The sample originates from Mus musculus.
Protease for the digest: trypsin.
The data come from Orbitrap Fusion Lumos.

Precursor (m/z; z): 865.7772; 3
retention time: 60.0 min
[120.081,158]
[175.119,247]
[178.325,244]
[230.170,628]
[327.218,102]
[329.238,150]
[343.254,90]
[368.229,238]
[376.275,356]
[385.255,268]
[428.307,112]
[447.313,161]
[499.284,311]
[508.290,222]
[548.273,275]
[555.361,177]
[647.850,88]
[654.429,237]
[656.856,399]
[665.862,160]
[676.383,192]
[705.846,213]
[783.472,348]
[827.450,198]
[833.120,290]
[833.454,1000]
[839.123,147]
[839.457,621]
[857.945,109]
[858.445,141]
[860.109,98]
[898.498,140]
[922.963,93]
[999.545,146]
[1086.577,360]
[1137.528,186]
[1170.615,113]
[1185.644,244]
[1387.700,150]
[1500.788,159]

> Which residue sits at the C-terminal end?
The residue is arginine (R).

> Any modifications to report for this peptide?
Yes, specifically a TMT 6/10/11-plex tag on the N-terminus and phosphorylation on S4.

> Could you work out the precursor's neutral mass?
Result 2594.310 Da; calc: (m/z − 1.00728) × 3.

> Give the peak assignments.
175.12: y1
385.26: y3
555.36: y5
654.43: y6
783.47: y7
898.50: y8
999.55: y9
1086.58: y10
1185.64: y11
1387.70: y13
1500.79: y14
922.96: y17 2+
329.24: b1
428.31: b2
548.27: b7 2+
705.85: b10 2+
368.23: y3-NH3
327.22: b4-H3PO4 2+
499.28: b7-H3PO4 2+
656.86: b10-H3PO4 2+
857.95: b14-H3PO4 2+
833.12: prec-H3PO4 3+
860.11: prec-NH3 3+
230.17: cleaved tag
858.45: b14-H3PO4 2+ M+1

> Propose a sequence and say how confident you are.
(tmt)-VVRS(ph)TQDLSDVSTDEVGIPLR
Confidence in the match: good, 95%
Other candidates: none found

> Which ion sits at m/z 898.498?
m/z 898.498: y8, the last 8 residues (DEVGIPLR), charge 1+.

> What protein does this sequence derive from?
Sorbin and SH3 domain containing 1 (Sorbs1, A0A286YCI8), residues 201 to 221.